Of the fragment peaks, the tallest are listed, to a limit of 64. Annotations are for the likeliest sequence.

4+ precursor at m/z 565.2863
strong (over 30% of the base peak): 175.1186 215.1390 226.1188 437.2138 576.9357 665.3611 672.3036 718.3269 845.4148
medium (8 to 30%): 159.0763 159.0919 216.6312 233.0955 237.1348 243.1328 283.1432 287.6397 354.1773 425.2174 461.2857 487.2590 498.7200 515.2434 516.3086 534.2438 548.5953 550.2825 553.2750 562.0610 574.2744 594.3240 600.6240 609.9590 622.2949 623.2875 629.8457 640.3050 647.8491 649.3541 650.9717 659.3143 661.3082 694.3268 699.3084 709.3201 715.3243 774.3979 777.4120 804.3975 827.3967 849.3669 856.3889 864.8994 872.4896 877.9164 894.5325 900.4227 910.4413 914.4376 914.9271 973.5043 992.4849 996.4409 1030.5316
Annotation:
* 461.2857 = y3 +WKK
* 845.4148 = y7
* 973.5043 = y8 +K
* 487.2590 = y8^2
* 594.3240 = y10^2 +TI
* 629.8457 = y11^2 +A
* 665.3611 = y12^2 +A
* 774.3979 = y14^2 +SM
* 159.0763 = b2 +GT
* 827.3967 = y7-18
* 354.1773 = PQQ internal
* 425.2174 = PQQA internal
* 553.2750 = PQQAQ internal
* 640.3050 = PQQAQS internal
* 699.3084 = PGDDWK internal
* 159.0919 = imm(W)
Possible sequences:
1. GTPQQAQSMAATIKPGDDWKK [probable, 90%]
Modified residues: none
Precursor mass error: -0.0 ppm
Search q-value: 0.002
Taxon: Mus musculus
Measured neutral mass: 2257.116 Da

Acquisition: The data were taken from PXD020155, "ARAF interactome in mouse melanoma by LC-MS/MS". Taxonomy: Mus musculus. Recorded for this sample: strain: NRAS-mutated mouse melanoma cells; material: cultured melanoma cells; medium: HAM F-12 with 10% fetal bovine serum; extract: anti-ARAF immunoprecipitation, on-bead tryptic digest. The digest was prepared with trypsin. The instrument in this experiment was Q Exactive HF-X; ions were fragmented by HCD.